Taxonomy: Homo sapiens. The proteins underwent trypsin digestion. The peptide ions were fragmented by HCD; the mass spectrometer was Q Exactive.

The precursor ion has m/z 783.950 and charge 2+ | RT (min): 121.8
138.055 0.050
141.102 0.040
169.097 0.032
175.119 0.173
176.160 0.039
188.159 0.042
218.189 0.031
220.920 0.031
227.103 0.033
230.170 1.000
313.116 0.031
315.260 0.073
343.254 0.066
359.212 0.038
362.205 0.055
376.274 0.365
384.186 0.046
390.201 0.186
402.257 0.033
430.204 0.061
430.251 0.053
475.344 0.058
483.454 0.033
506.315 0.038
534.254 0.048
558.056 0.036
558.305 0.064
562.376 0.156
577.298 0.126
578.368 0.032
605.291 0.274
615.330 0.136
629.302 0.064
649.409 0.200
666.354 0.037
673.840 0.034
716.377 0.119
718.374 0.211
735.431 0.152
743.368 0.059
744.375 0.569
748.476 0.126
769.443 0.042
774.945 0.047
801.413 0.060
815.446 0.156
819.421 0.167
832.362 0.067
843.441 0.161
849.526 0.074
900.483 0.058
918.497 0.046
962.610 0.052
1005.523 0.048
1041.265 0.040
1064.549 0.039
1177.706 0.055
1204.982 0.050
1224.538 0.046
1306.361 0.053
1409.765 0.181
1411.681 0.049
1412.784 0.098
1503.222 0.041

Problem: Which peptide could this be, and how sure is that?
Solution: (+229.16)-C(+57.02)SGALTVSSVK(+229.16) (99%)

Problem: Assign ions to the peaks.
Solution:
  230.170 intact tag
  362.205 a1
  376.274 y1
  390.201 b1
  475.344 y2
  534.254 b3
  562.376 y3
  577.298 a4
  605.291 b4
  649.409 y4
  718.374 b5
  748.476 y5
  774.945 precursor-18^2
  801.413 b6-18
  819.421 b6
  849.526 y6
  900.483 b7-18
  918.497 b7
  962.610 y7
  1005.523 b8
  1177.706 y10

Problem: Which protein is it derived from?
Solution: NBAS subunit of NRZ tethering complex (NBAS, A2RRP1), residues 406 to 416.

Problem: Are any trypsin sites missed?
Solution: Missed sites: 0.

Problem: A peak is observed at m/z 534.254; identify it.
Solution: That peak, m/z 534.254, is b3: the first 3 residues (CSG), charge 1+.